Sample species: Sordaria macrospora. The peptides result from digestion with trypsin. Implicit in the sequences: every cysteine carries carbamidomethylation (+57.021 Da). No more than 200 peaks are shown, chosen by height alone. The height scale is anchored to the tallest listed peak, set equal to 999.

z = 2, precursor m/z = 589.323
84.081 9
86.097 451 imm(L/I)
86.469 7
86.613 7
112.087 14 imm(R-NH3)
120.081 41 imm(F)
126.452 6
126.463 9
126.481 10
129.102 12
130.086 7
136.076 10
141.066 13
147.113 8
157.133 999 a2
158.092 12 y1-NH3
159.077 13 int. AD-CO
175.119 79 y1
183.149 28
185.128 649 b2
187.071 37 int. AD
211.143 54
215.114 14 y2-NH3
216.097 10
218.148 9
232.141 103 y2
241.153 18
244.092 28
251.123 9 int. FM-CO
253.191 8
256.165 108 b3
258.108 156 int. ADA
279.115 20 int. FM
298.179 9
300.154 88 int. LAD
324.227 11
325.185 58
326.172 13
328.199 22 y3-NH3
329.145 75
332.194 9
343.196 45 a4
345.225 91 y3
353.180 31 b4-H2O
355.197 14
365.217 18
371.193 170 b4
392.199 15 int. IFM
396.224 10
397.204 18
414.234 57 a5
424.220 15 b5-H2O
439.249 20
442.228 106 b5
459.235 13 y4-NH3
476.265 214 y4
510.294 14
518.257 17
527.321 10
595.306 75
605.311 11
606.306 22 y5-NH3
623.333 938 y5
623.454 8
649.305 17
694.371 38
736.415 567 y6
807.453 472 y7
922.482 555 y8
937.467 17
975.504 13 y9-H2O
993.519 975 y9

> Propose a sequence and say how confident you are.
ALADAIFMLGR
Certainty: firm

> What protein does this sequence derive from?
Uncharacterized protein (SMACR_08991, A0A8S9A203), residues 530 to 540.